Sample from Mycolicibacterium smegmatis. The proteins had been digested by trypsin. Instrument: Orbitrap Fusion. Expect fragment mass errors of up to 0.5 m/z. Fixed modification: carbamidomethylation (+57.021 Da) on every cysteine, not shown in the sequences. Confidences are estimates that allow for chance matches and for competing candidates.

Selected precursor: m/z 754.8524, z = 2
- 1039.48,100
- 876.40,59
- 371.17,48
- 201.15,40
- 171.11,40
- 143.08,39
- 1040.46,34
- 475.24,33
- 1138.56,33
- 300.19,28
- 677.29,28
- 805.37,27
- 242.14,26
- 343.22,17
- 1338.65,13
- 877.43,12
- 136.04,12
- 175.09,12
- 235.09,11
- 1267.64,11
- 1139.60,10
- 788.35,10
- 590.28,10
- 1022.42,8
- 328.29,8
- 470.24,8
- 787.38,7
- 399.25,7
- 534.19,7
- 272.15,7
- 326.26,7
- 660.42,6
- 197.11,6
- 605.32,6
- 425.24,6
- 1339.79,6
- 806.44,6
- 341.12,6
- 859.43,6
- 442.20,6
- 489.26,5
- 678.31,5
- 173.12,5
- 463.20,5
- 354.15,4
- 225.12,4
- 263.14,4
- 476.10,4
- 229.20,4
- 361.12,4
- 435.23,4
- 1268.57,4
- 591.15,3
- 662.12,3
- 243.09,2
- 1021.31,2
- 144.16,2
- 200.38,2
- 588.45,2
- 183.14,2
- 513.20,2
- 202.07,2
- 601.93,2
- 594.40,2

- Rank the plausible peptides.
  AVAEVYAQSDNGER, high, 99%

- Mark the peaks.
  imm. Y	136.04
a2	143.08
b2	171.11
y1	175.09
b3-NH3	225.12
b3	242.14
a4 or y3-H2O	343.22
b4-NH3	354.15
y3	361.12
b4	371.17
a5	442.20
b5	470.24
y4	475.24
y4 13C	476.10
y5	590.28
y5 13C	591.15
a6	605.32
y6	677.29
y6 13C	678.31
y7-H2O	787.38
y7-NH3	788.35
y7	805.37
y7 13C	806.44
y8-NH3	859.43
y8	876.40
y8 13C	877.43
y9-NH3	1022.42
y9	1039.48
y9 13C	1040.46
y10	1138.56
y10 13C	1139.60
y11	1267.64
y11 13C	1268.57
y12	1338.65
y12 13C	1339.79